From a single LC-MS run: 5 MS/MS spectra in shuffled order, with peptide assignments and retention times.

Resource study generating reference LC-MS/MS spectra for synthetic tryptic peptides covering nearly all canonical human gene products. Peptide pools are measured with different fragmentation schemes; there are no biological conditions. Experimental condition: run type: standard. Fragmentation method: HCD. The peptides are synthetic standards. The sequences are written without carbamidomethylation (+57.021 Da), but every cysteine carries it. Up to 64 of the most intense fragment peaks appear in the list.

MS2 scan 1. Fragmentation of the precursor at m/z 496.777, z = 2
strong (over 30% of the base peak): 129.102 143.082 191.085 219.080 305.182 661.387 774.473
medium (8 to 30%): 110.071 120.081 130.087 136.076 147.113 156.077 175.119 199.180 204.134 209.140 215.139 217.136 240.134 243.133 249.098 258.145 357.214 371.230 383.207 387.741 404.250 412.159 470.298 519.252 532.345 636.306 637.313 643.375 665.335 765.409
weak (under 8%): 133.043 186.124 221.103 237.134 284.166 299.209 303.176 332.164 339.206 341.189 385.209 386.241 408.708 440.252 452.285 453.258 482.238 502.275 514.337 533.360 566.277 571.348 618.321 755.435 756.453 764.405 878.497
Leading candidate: SMIEKVTGK (confidence 0.99)
Labelled peaks:
129.102	y1-H2O
130.087	y1-NH3
147.113	y1
186.124	y2-H2O
191.085	a2
204.134	y2
219.080	b2
240.134	int. VTG-H2O
258.145	int. VTG
305.182	y3
332.164	b3
357.214	int. EKV
371.230	int. IEK
386.241	y4-H2O
387.741	y7(2+)
404.250	y4
453.258	y8(2+)
470.298	int. IEKV
514.337	y5-H2O
532.345	y5
643.375	y6-H2O
661.387	y6
774.473	y7
RT: 21.8 min

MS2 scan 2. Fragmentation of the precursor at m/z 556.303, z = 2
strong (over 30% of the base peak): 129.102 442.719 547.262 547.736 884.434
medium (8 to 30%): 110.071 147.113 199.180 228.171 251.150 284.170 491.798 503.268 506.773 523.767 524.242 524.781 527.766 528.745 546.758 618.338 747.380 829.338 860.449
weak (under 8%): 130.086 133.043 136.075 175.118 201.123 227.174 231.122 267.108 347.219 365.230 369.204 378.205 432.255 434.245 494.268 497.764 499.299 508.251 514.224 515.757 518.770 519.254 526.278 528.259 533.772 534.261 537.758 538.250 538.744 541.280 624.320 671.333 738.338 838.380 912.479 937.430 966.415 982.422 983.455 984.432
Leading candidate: VKHEWLSGR (confidence 0.99)
Labelled peaks:
110.071	Imm-H
175.118	y1
228.171	b2
347.219	b3-H2O
365.230	b3
432.255	y4
442.719	y7(2+)
494.268	b4
497.764	y8-H2O(2+)
506.773	y8(2+)
618.338	y5
747.380	y6
884.434	y7
RT: 18.2 min

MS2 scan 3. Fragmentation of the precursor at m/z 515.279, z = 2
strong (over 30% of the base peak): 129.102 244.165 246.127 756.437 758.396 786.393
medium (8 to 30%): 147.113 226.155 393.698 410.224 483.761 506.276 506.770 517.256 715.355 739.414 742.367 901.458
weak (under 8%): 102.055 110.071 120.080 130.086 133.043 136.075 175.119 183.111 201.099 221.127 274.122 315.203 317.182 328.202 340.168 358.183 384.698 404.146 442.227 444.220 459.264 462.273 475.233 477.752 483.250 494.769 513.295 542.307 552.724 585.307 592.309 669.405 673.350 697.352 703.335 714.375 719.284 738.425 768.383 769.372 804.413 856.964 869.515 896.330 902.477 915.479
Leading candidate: CLSRPTAPK (confidence 0.99)
Labelled peaks:
129.102	y1-H2O
130.086	y1-NH3
133.043	a1
147.113	y1
226.155	y2-H2O
244.165	y2
246.127	a2
274.122	b2
315.203	y3
358.183	b6(2+)
384.698	b7-H2O(2+)
393.698	b7(2+)
442.227	b8(2+)
506.276	p-H2O(2+)
506.770	p-NH3(2+)
517.256	b4
669.405	y6
697.352	b6-H2O
715.355	b6
738.425	y7-H2O
739.414	y7-NH3
756.437	y7
758.396	a7
768.383	b7-H2O
769.372	b7-NH3
786.393	b7
869.515	y8
RT: 14.9 min

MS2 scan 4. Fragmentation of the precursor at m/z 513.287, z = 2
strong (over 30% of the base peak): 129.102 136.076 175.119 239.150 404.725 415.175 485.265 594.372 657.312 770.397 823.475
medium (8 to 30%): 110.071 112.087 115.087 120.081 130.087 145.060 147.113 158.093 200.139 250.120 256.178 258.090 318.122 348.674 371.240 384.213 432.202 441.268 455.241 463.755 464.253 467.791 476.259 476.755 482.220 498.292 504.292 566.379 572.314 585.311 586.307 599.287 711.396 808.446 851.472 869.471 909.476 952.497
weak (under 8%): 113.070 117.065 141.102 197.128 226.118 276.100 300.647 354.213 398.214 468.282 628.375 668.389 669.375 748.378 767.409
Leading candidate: VRLGPAPCR (confidence 0.99)
Labelled peaks:
112.087	Imm-R-NH3
158.093	y1-NH3
175.119	y1
226.118	int. GPA
239.150	b2-NH3
256.178	b2
300.647	y5(2+)
318.122	y2-NH3
415.175	y3-NH3
432.202	y3
455.241	y8-NH3(2+)
463.755	y8(2+)
464.253	y8(2+) 13C
566.379	a6
594.372	b6
657.312	y6
770.397	y7
909.476	y8-NH3
RT: 19.0 min

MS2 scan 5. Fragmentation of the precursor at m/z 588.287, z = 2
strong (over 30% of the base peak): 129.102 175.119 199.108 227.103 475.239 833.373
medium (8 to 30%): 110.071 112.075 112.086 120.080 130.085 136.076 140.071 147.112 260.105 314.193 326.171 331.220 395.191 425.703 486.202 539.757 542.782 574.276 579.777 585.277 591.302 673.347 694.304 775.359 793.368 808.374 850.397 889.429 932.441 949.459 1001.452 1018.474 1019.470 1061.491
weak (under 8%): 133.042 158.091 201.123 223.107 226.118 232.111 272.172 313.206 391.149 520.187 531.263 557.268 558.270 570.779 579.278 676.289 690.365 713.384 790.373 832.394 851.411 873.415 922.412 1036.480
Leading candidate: PEVCVMERR (confidence 0.99)
Labelled peaks:
112.086	Imm-R-NH3
133.042	Imm-C(cam)
158.091	y1-NH3
175.119	y1
199.108	a2
227.103	b2
232.111	int. VC-CO
260.105	int. VC
313.206	y2-H2O
314.193	y2-NH3
326.171	b3
331.220	y2
425.703	y6(2+)
475.239	y7(2+)
486.202	b4
520.187	int. CVME
539.757	y8(2+)
574.276	y4-NH3
579.278	p-H2O(2+)
579.777	p-NH3(2+)
585.277	b5
591.302	y4
673.347	y5-NH3
690.365	y5
832.394	y6-H2O
833.373	y6-NH3
850.397	y6
932.441	y7-NH3
949.459	y7
1001.452	b8
1061.491	y8-NH3
RT: 20.7 min